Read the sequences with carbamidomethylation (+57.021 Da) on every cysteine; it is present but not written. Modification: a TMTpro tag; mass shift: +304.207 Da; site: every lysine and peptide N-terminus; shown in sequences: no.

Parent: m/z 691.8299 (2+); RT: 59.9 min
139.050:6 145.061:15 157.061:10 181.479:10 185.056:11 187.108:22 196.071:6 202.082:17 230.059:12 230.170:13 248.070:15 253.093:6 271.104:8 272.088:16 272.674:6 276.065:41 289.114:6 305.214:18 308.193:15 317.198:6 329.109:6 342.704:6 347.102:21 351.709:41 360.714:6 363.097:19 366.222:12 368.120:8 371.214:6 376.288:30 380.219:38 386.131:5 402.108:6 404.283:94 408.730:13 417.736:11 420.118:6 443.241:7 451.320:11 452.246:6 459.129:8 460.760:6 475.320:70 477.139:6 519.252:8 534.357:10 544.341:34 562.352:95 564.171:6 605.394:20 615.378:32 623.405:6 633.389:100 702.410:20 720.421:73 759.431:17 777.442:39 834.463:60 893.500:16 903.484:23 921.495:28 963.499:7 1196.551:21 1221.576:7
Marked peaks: 633.389 [b4], 562.352 [b3], 404.283 [b1], 720.421 [b5], 475.320 [b2], 834.463 [b7], 276.065 [int(CD)], 777.442 [b6], 544.341 [b3-H2O], 615.378 [b4-H2O], 376.288 [a1], 921.495 [b8], 903.484 [b8-H2O], 187.108 [y2], 1196.551 [b10], 347.102 [int(CDA)], 605.394 [a4], 702.410 [b5-H2O], 363.097 [int(SCD)], 305.214 [cleaved tag], 759.431 [b6-H2O], 202.082 [int(SGG)], 893.500 [a8], 145.061 [int(SG)], 248.070 [int(SC)], 230.059 [int(SC-H2O)], 534.357 [a3], 289.114 [int(SGGS)], 420.118 [int(GSCD)]
Shortlist:
  VASASGGSCDAP, very high
Calculated mass: 1381.6468 Da | Explained intensity: 74% | Bond coverage: 9 of 11 | Species: Mus musculus | Observed mass: 1381.645 Da | Specificity: one end was not made by the enzyme | Residues whose order the peaks leave open: C9-D10, A11-P12

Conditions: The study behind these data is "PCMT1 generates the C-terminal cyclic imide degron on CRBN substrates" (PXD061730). The study's record names Homo sapiens and Mus musculus. Sample conditions: run type: fraction series; material: hippocampus; tmt channels: wild type and Crbn knockout mice (4 each); fraction: 4. The digest was prepared with trypsin. Run on Orbitrap Eclipse, fragmented with HCD.